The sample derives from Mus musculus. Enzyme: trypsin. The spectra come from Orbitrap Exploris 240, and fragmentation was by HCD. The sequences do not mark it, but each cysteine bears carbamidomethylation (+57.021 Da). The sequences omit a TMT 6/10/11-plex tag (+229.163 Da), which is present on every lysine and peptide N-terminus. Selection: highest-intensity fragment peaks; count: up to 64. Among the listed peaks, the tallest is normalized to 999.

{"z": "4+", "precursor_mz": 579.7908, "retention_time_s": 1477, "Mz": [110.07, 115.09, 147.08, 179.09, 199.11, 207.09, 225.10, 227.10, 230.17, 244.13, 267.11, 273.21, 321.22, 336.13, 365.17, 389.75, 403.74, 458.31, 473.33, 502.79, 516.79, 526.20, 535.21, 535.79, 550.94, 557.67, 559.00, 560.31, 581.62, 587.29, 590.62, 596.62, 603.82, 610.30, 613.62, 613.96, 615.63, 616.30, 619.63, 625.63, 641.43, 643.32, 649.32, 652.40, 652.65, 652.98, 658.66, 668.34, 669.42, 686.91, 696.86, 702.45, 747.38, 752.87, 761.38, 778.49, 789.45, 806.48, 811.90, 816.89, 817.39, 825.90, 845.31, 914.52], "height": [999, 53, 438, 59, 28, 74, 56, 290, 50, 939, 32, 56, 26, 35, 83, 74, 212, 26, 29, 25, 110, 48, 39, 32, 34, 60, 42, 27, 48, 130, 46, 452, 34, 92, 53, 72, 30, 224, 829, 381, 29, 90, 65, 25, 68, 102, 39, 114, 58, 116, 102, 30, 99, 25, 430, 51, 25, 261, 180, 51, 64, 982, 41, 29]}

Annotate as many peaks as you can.
y1 +Q = 147.08, y2 +P = 244.13, b4 = 669.42, b5 +H = 806.48, b5^2 = 403.74, b7^2 +PE = 516.79, b8^2 +S = 560.31, b9^2 +S = 603.82, b10^2 +E = 668.34, b11^2 +G = 696.86, b12^2 +E = 761.38, b13^2 +E = 825.90, b13^3 = 550.94, b14^3 +H = 596.62, b15^3 +S = 625.63, b16^3 +V = 658.66, y2-NH3 = 227.10, b4-NH3 = 652.40, b5-NH3 = 789.45, b12-NH3^2 = 752.87, b13-H2O^2 = 816.89, b13-NH3^2 = 817.39, a4 = 641.43, a5 = 778.49, HS-H2O internal = 207.09, HS internal = 225.10, EH internal = 267.11, imm(H) = 110.07, tag ion = 230.17

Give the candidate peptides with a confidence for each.
RSPVHPESSEGEEHSVVPQ 0.99

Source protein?
Filaggrin-2 (Flg2, Q2VIS4), residues 1197 to 1215.